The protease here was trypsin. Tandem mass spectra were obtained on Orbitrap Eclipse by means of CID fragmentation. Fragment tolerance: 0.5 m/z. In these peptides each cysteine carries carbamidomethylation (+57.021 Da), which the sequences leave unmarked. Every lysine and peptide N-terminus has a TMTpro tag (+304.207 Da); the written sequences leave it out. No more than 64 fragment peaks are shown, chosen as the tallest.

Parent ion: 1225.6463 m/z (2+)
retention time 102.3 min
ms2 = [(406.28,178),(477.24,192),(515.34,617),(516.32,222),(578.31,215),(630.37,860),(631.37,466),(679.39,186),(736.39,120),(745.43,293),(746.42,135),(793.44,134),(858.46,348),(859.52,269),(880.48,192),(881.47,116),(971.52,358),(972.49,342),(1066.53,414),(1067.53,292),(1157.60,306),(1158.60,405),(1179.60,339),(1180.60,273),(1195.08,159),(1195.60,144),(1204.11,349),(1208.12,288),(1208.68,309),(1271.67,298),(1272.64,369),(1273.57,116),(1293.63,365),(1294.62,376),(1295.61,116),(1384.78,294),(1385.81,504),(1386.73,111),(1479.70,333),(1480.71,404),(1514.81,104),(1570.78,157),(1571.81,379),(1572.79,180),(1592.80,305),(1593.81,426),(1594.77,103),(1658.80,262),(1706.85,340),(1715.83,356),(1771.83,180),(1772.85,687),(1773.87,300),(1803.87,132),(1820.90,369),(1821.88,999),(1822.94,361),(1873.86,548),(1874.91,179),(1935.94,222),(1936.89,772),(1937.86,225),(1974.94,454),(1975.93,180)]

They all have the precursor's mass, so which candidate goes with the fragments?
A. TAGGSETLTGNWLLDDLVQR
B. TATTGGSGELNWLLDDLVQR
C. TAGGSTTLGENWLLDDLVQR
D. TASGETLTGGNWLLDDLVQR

It is B, TATTGGSGELNWLLDDLVQR.

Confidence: very high, 99%
Peak assignments: y4 515.34 | y5 630.37 | y6 745.43 | y7 858.46 | y8 971.52 | y9 1157.60 | y10 1271.67 | y11 1384.78 | y13 1570.78 | y16 1771.83 | b1 406.28 | b2 477.24 | b3 578.31 | b4 679.39 | b5 736.39 | b6 793.44 | b7 880.48 | b9 1066.53 | b10 1179.60 | b11 1293.63 | b12 1479.70 | b13 1592.80 | b15 1820.90 | b16 1935.94 | b15-NH3 1803.87 | y4 M+1 516.32 | y5 M+1 631.37 | y6 M+1 746.42 | b7 M+1 881.47 | b9 M+1 1067.53 | b10 M+1 1180.60